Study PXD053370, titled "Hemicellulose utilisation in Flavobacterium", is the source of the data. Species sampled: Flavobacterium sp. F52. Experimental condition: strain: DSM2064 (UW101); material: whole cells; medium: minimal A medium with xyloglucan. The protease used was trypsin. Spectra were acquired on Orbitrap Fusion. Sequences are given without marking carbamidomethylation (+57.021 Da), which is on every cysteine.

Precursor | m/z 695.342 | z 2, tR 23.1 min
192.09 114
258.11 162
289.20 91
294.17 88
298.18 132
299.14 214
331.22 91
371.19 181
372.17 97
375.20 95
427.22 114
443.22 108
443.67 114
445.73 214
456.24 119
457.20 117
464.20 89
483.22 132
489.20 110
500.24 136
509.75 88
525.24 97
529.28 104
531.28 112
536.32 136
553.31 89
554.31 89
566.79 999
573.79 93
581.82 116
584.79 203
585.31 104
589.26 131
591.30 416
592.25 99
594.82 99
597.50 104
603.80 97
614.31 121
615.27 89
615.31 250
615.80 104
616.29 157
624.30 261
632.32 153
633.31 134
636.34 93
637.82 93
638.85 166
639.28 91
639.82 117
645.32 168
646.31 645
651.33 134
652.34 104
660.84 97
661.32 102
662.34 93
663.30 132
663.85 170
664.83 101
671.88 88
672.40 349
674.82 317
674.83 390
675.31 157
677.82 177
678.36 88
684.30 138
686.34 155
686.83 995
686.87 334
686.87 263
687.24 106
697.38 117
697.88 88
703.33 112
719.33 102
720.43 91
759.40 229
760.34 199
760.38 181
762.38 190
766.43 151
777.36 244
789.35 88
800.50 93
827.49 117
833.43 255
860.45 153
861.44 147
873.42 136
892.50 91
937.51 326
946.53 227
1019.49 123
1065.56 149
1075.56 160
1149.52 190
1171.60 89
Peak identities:
331.22  y2 +RR
591.30  y4 +ME
777.36  y6 +GE
445.73  y7++ +I
1019.49  y8 +E
566.79  y9++ +I
624.30  y10++ +D
258.11  b3 +AAD
371.19  b4 +I
500.24  b5 +E
703.33  y5-NH3
760.34  y6-NH3
873.42  y7-NH3
615.31  y10-H2O++
615.80  y10-NH3++
652.34  b7-H2O
686.34  precursor-H2O++
686.83  precursor-NH3++
Ranking:
#1 AADIEIGEMERR	confident, 99%
Modified residues: none | Chemical formula: C56H96N18O21S